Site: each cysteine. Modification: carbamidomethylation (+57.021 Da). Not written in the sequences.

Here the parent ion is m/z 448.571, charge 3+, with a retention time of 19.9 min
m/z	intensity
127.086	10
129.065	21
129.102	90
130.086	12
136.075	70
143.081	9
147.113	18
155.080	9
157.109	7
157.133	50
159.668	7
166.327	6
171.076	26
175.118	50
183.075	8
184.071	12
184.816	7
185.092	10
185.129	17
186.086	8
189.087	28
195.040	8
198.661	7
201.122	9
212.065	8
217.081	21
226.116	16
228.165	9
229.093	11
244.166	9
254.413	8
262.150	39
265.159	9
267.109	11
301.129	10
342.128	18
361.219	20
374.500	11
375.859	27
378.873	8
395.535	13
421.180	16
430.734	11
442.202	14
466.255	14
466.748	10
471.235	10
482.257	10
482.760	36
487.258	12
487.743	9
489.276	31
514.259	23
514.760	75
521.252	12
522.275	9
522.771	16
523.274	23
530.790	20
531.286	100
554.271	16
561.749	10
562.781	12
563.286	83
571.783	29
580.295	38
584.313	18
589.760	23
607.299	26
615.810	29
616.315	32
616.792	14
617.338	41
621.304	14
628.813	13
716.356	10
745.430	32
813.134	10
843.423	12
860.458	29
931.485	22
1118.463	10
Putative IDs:
- LANNADKQQVSR (0.99)
Mods: none
Theoretical neutral mass: 1342.6953 Da
Share of listed intensity explained: 36%
Backbone bonds with an ion: 11 of 11
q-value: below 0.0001
Source protein: Transmembrane and coiled-coil domains protein 2 (TMCC2, O75069)
Position in protein: 320-331
Organism: Homo sapiens
Precursor neutral mass: 1342.691 Da
Residues the ladder does not order: none
Identified fragments: 514.760 y9-NH3 2+ | 157.133 a2 | 175.118 y1 | 617.338 y5 | 262.150 y2 | 580.295 y10 2+ | 745.430 y6 | 616.315 y11 2+ iso1 | 489.276 y4 | 571.783 y10-NH3 2+ | 860.458 y7 | 615.810 y11 2+ | 607.299 y11-NH3 2+ | 523.274 y9 2+ | 931.485 y8 | 361.219 y3 | 185.129 b2 | 466.255 y8 2+ | 843.423 y7-NH3 | 430.734 y7 2+ | 157.109 y1-H2O

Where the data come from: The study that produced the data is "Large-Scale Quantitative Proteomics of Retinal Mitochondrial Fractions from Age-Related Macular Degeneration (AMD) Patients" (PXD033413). The origin of the sample is Homo sapiens. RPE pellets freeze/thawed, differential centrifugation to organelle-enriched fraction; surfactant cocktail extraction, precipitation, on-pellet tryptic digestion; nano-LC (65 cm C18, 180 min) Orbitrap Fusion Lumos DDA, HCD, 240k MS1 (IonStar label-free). The sample: material: retinal pigment epithelium, organelle-enriched fraction; clinical group: no AMD (Minnesota Grading System stage 1). Enzymatic digestion was performed using trypsin. Which instrument? Orbitrap Fusion Lumos.